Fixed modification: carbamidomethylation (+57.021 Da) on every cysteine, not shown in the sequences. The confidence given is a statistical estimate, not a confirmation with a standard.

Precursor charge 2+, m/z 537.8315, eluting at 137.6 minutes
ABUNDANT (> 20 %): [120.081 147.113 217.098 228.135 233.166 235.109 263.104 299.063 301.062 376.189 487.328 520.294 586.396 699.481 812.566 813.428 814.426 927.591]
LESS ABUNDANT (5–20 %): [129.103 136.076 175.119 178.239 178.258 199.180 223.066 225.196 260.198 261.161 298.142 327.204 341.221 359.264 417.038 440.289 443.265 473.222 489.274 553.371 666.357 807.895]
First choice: FDLLVQVLK
Est. probability: 0.99
Modifications: none; Calculated monoisotopic mass: 1073.6485 Da; Mass error: -0.0 ppm; Explained intensity: 65%; Cleavages seen: 8 of 8; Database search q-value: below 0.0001; Protein match: MIF4G domain-containing protein (ifg-1, A0A486WX07); Neutral mass: 1073.648 Da; Residues the ladder does not order: none
Matched peaks: immonium F = 120.081, y1-18 = 129.103, y1 = 147.113, internal-VQ = 228.135, a2 = 235.109, y2 = 260.198, b2 = 263.104, internal-VQV = 327.204, internal-LVQ = 341.221, y3 = 359.264, b3 = 376.189, internal-LVQV = 440.289, y4 = 487.328, b4 = 489.274, y5 = 586.396, y6 = 699.481, y7 = 812.566, y8 = 927.591

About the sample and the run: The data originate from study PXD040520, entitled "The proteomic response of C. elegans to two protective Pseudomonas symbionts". Source species: Caenorhabditis elegans. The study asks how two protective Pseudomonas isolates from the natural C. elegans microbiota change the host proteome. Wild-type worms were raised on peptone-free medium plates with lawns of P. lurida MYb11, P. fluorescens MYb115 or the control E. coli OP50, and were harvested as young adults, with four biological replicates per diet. Sample details: material: whole body; genotype: wild type; treatment: Escherichia coli OP50 (control); time: 12 h post L4 (young adult); medium: peptone-free medium plates. Proteolytic enzyme: trypsin. Spectra were recorded on Orbitrap Fusion Lumos using HCD fragmentation.